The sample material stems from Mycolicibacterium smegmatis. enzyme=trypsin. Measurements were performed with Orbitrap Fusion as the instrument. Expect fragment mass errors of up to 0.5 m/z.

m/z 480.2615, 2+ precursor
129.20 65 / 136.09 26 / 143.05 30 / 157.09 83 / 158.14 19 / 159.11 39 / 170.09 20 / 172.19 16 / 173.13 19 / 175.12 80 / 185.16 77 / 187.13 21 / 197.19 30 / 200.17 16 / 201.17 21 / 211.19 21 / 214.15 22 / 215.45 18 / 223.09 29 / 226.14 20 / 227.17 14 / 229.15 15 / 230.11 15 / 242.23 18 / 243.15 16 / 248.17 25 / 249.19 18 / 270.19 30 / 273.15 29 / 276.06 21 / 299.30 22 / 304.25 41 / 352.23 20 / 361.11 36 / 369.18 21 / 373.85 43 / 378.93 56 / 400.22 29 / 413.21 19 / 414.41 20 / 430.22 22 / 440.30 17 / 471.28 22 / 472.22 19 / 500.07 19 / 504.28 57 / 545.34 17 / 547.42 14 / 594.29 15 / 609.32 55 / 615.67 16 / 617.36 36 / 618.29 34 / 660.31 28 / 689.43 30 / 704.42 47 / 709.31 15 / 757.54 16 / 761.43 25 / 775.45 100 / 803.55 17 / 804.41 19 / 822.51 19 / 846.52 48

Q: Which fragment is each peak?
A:
- y1 +R, 175.12
- y2 +E, 304.25
- y4 +AE, 504.28
- y5 +I, 617.36
- y6 +S, 704.42
- y7 +A, 775.45
- y8 +A, 846.52
- b2 +LA, 185.16
- a2 or y1-H2O, 157.09
- p-H2O^2, 471.28

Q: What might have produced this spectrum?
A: LAASIAEER
Chance of being right: 0.99

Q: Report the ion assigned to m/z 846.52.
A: What appears at m/z 846.52 is y8, namely the last 8 residues (AASIAEER), charge 1+.

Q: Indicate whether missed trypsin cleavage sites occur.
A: No missed cleavages.

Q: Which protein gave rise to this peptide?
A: Glycine/D-amino acid oxidase (MSMEG_6471, A0R696), residues 163 to 171; it is shared, with other genes numbering 1.

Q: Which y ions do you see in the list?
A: y1, y2, y4, y5, y6, y7 and y8.